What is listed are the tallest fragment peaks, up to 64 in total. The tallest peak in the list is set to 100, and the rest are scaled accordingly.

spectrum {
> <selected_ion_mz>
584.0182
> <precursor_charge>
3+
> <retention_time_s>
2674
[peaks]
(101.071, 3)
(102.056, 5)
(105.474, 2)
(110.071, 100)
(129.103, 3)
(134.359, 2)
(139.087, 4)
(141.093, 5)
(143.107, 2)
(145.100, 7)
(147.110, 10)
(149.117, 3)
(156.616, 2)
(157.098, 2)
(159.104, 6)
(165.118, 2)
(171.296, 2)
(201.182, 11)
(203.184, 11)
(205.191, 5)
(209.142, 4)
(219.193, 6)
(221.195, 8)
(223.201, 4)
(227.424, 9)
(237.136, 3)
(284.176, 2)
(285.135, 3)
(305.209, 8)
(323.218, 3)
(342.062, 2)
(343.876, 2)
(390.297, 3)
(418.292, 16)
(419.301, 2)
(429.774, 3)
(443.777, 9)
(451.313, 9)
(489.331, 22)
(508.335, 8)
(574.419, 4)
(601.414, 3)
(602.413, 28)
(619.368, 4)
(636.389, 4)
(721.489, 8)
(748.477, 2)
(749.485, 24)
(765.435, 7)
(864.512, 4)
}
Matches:
1) (itraq8)-LALFHVEQGK(itraq8), probability 0.99
Chemical formula: C67[13C]14H132N20[15N]2O20
Monoisotopic mass: 1749.0399 Da
Error: -4.0 ppm
Intensity explained: 67%
Backbone bonds with an ion: 9 of 9
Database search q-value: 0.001
Neutral mass: 1749.033 Da
Order not shown by the fragments: none
Ion assignments: imm. Q 101.071, imm. E 102.056, imm. H 110.071, internal FH 285.135, tag ion 305.209, a1 390.297, b1 418.292, b5^2+ 443.777, y1 451.313, b2 489.331, y2 508.335, a3 574.419, b3 602.413, y3-NH3 619.368, y3 636.389, a4 721.489, b4 749.485, y4 765.435, y5 864.512

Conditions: Origin (species): Capra hircus. The sample: strain: Anhui white goat; material: ovary; itraq mix: prepubertal and pubertal ovaries. Proteins were subjected to digestion with trypsin. The instrument used was Q Exactive HF.